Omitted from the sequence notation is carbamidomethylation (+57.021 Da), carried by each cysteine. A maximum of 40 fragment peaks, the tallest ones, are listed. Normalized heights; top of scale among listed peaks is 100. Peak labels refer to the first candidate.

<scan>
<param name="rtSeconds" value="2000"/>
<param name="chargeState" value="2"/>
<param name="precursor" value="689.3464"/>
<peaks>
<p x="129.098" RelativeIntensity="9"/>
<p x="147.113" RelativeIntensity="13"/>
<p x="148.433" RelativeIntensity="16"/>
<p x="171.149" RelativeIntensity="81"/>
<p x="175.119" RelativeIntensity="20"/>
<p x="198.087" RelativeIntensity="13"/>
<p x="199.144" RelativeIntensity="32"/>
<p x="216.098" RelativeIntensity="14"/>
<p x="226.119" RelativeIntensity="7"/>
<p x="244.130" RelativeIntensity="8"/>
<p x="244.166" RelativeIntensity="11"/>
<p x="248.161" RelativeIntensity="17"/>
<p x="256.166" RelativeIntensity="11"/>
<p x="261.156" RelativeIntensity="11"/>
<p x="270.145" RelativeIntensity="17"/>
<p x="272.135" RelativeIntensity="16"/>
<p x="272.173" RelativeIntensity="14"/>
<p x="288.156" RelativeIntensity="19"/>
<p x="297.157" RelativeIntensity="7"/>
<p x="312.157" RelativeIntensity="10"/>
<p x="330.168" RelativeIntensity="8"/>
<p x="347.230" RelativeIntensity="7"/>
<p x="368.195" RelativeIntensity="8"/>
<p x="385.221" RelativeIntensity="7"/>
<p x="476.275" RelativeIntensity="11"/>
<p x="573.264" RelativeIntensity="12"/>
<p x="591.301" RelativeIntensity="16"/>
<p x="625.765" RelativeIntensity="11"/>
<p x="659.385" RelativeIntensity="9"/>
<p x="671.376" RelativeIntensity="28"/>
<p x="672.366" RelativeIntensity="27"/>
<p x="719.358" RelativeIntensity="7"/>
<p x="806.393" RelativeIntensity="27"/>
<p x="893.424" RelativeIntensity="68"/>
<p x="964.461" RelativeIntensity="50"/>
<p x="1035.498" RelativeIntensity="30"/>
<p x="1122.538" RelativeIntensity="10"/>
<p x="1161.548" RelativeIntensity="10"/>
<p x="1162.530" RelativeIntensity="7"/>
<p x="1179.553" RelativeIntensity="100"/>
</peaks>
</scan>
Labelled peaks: 147.113 [y1 +K], 248.161 [y2 +T], 347.230 [y3 +V], 476.275 [y4 +E], 591.301 [y5 +D], 719.358 [y6 +Q], 806.393 [y7 +S], 893.424 [y8 +S], 964.461 [y9 +A], 1035.498 [y10 +A], 1122.538 [y11 +S], 1179.553 [y12 +G], 199.144 [b2 +VV], 256.166 [b3 +G], 1161.548 [y12-H2O], 1162.530 [y12-NH3], 171.149 [a2], 198.087 [int. SQ-H2O], 216.098 [int. SQ], 226.119 [int. VGS-H2O], 244.130 [int. VGS], 312.157 [int. EVT-H2O], 330.168 [int. EVT]
Plausible peptides:
  VVGSAASSQDEVTK (99%)
Mods: none
Calculated mass: 1376.6783 Da
Matched intensity: 70%
Backbone bonds with an ion: 12 of 13
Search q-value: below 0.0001
Measured neutral mass: 1376.678 Da
Order not fixed by the main ion series: none

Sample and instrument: Peptides were generated by digestion with trypsin. Measured on Orbitrap Fusion Lumos.